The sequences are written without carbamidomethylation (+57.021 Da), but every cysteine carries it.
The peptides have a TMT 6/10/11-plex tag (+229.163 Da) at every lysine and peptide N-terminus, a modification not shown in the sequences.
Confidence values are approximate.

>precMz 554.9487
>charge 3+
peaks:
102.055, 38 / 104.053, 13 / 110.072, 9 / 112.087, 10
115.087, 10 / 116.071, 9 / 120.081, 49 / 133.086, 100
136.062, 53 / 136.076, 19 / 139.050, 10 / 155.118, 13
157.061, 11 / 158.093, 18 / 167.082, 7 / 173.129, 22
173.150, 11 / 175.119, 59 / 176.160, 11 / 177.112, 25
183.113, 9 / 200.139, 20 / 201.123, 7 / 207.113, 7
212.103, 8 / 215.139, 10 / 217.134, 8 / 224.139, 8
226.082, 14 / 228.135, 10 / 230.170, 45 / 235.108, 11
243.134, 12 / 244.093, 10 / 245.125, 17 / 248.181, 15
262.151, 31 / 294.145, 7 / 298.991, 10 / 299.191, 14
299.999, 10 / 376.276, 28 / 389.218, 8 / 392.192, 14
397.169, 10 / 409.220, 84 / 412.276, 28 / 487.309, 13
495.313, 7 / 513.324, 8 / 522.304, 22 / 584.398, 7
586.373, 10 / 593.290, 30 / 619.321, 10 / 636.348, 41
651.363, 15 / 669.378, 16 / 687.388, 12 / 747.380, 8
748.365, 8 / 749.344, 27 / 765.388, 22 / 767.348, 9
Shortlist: {"S(ph)LTSSLENIFSR": "very high, 98%"}
Modified residues: phosphorylation on S1
Chemical formula: C66[13C]4H117N17[15N]O26P
Calculated mass: 1661.8229 Da
Precursor mass error: +0.8 ppm
Bonds covered: 7 of 11
Protein match: TBC1 domain family member 4 (TBC1D4, O60343)
Position in protein: 566-577
Organism: Homo sapiens
Residues whose order the peaks leave open: L2-L6
Peak assignments: 102.055 is imm. E, 112.087 is imm. R-NH3, 120.081 is imm. F, 158.093 is y1-NH3, 175.119 is y1, 230.170 is tag ion, 245.125 is y2-NH3, 262.151 is y2, 392.192 is y3-NH3, 397.169 is b1, 409.220 is y3, 412.276 is b2-H3PO4, 513.324 is b3-H3PO4, 522.304 is y4, 593.290 is b3-H2O, 619.321 is y5-NH3, 636.348 is y5, 687.388 is b5-H3PO4, 747.380 is y6-H2O, 748.365 is y6-NH3, 765.388 is y6, 767.348 is b5-H2O

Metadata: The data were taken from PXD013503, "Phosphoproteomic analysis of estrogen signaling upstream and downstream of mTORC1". Material from Homo sapiens was analysed. Recorded for this sample: strain: MCF-7; material: cells; mixed conditions: estrogen; estrogen plus rapamycin. Spectra from Q Exactive.